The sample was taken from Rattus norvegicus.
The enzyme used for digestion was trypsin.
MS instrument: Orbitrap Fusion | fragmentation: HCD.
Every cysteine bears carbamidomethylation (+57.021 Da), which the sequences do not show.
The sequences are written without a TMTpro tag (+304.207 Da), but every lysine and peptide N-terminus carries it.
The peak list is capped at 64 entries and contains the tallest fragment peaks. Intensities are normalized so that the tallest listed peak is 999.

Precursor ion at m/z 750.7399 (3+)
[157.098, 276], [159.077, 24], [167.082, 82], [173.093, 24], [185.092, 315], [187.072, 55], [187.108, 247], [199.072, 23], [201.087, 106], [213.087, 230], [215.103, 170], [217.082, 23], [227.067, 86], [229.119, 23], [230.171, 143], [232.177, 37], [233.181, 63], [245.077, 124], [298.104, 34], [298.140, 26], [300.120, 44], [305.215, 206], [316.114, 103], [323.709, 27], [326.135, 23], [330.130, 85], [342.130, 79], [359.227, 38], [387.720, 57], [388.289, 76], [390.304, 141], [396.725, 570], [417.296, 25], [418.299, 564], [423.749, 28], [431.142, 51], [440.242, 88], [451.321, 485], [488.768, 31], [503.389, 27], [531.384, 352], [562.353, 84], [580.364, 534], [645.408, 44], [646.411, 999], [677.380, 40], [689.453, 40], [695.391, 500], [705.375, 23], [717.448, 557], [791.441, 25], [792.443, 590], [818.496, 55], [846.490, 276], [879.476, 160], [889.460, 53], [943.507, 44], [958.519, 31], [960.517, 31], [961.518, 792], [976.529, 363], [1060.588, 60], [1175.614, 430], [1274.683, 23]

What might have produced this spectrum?
- LLDAEDVDVPSPDEK, probability 99%

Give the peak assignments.
int PS-CO at 157.098 | int DA-CO at 159.077 | int PS-H2O at 167.082 | int AE-CO at 173.093 | int PS at 185.092 | int DA at 187.072 | int DV-CO at 187.108 | int AE at 201.087 | int PD at 213.087 | int DV at 215.103 | int ED-CO at 217.082 | int ED-H2O at 227.067 | int LD at 229.119 | int ED at 245.077 | int DAE-H2O at 298.104 | int SPD at 300.120 | whole tag at 305.215 | int DAE at 316.114 | int DVD at 330.130 | int PDE at 342.130 | y4-H2O 2+ at 387.720 | a1 at 390.304 | y4 2+ at 396.725 | b1 at 418.299 | int DAED at 431.142 | y5 2+ at 440.242 | y1 at 451.321 | y6 2+ at 488.768 | a2 at 503.389 | b2 at 531.384 | y2-H2O at 562.353 | y2 at 580.364 | b3 at 646.411 | y3-H2O at 677.380 | a4 at 689.453 | y3 at 695.391 | b4 at 717.448 | y4 at 792.443 | a5 at 818.496 | b5 at 846.490 | y5 at 879.476 | b6-H2O at 943.507 | y6-H2O at 958.519 | b6 at 961.518 | y6 at 976.529 | b7 at 1060.588 | b8 at 1175.614 | b9 at 1274.683

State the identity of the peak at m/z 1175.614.
m/z 1175.614 represents b8, namely the first 8 residues (LLDAEDVD), charge 1+.